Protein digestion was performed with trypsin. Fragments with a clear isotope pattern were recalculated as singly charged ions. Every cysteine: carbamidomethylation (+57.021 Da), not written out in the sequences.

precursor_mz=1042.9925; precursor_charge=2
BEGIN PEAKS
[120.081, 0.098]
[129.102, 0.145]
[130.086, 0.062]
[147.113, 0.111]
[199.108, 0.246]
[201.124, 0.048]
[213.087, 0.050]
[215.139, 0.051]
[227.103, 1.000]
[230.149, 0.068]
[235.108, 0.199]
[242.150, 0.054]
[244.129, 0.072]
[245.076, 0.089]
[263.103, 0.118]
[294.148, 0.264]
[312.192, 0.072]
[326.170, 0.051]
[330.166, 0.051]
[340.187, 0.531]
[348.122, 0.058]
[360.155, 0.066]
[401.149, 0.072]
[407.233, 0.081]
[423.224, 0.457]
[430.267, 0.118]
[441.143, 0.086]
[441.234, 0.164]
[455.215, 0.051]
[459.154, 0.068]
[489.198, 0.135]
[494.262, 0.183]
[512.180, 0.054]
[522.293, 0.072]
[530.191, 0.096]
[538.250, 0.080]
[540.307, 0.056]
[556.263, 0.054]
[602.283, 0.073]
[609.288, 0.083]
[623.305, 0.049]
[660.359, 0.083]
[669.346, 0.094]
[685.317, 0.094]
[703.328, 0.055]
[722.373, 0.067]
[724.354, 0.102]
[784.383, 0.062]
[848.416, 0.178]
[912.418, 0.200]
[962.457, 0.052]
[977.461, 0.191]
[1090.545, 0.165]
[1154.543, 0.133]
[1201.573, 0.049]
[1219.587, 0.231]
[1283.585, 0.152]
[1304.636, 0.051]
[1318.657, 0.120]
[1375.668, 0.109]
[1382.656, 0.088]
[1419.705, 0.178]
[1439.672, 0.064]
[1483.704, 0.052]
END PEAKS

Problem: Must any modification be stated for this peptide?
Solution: Yes, the peptide has oxidation on M17.

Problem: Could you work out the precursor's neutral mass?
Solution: Neutral mass: 2083.970 Da; formula: (m/z − 1.00728) × 2.

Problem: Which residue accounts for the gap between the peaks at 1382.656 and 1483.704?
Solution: It works out to 101.048, which fits threonine (T) (residue mass 101.048).

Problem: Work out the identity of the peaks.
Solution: imm. F = 120.08, y1-H2O = 129.10, y1-NH3 = 130.09, y1 = 147.11, y2-CH4SO = 230.15, a2 = 235.11, b2 = 263.10, y2 = 294.15, int TVE = 330.17, int PEL = 340.19, b3 = 360.16, y3 = 407.23, y4-CH4SO = 430.27, int PELT = 441.23, b4 = 489.20, y4 = 494.26, int PELTV = 540.31, b5 = 602.28, y5 = 623.31, y6-CH4SO = 660.36, int PELTVE = 669.35, b6-H2O = 685.32, b6 = 703.33, y6 = 724.35, b7-H2O = 784.38, y8-CH4SO = 848.42, y8 = 912.42, y9-CH4SO = 977.46, y10-CH4SO = 1090.55, y10 = 1154.54, y11-CH4SO = 1219.59, y11 = 1283.59, y12-CH4SO = 1318.66, y12 = 1382.66, y13-CH4SO = 1419.71, y13 = 1483.70

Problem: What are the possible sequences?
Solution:
- DFPELTVEIEGMTESIM[Oxidation]K: 0.99

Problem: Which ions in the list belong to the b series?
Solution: b2, b3, b4, b5 and b6.